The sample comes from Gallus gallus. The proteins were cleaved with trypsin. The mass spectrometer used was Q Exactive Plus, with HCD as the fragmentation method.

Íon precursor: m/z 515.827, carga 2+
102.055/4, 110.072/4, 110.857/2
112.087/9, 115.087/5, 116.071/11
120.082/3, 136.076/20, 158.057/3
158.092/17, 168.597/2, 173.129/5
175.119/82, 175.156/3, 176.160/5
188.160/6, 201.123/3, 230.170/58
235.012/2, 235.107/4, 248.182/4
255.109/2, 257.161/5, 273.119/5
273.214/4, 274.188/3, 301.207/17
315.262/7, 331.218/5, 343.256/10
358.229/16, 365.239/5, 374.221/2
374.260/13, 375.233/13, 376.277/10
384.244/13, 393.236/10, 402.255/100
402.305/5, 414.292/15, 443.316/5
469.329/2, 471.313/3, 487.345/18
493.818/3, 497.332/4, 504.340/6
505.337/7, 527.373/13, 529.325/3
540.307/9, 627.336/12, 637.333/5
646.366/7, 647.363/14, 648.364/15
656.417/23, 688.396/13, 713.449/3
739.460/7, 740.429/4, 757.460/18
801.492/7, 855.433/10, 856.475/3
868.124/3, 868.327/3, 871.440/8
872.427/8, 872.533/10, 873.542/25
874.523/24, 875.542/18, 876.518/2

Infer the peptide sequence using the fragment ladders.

Precursor: m/z 515.827; charge: 2+; neutral mass: 1029.639 Da.

From a start of water plus a proton (19.018), the y ions read from the C-terminal end:
y1 175.119: +156.101 = R
y2 274.188: +99.069 = V
y3 375.233: +101.045 = T
y(n) 688.396: +313.163 = a stretch that the mass alone does not identify
How far from the last y ion to MH+? 342.25 = L/I with the terminal +229.16

From the N-terminus, the b series, with one proton (1.007) as its origin:
b1 343.256: +342.249 = L/I with the terminal +229.16
b2 414.292: +71.036 = A
b3 527.373: +113.081 = L/I
b4 656.417: +129.044 = E
b5 757.460: +101.043 = T
Whole peptide (MH+, less water) minus the last b ion: 255.18 = a mass that would fit R + V

With a calculated mass of 1029.639 Da, [TMT6plex]-IALETVR is the matched peptide. Caveat: nothing in these steps tells L from I.

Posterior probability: 0.98
Fragment assignments: {"y1": 175.119, "cleaved tag": 230.170, "b4": 656.417, "b5": 757.460, "y1-NH3": 158.092, "b2": 414.292, "b3": 527.373, "y6": 688.396, "y3": 375.233, "b1": 343.256, "immonium R-NH3": 112.087, "b5-H2O": 739.460, "a1": 315.262, "y2-NH3": 257.161, "immonium E": 102.055, "y2": 274.188}